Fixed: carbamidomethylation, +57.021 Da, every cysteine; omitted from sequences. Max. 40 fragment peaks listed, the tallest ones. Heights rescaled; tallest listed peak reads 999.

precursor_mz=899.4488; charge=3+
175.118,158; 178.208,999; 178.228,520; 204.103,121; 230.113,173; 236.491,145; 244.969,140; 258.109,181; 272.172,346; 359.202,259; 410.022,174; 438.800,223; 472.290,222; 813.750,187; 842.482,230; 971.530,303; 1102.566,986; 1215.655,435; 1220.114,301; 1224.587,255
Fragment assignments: 175.12 y1 +R, 272.17 y2 +P, 359.20 y3 +S, 472.29 y4 +L, 842.48 y6 +K(gg)Q, 971.53 y7 +E, 1102.57 y8 +M, 1215.66 y9 +I, 1220.11 y20^2, 813.75 y20^3, 258.11 b2 +QE, 230.11 a2
Ranked matches:
1) QEPQGQEIQSENLIMEK(gg)QLSPR (90%)
Modified residues: a diglycine remnant of ubiquitin on K17; Molecular formula: C112H186N34O41S; Mass error: +0.4 ppm; Share of listed intensity explained: 59%; Protein's organism: Homo sapiens; Neutral mass: 2695.325 Da; Residues the ladder does not order: Q1-E2, P3-L13, K17-Q18

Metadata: The sample under study is from Homo sapiens. The sample: strain: HEK293T; material: cells; genotype: mysterin ATPase mutant (K2426A/K2775A) overexpression; extract: K-ε-GG ubiquitin remnant peptide enrichment. Protease: trypsin. Data were collected with HCD fragmentation on Orbitrap Fusion Lumos.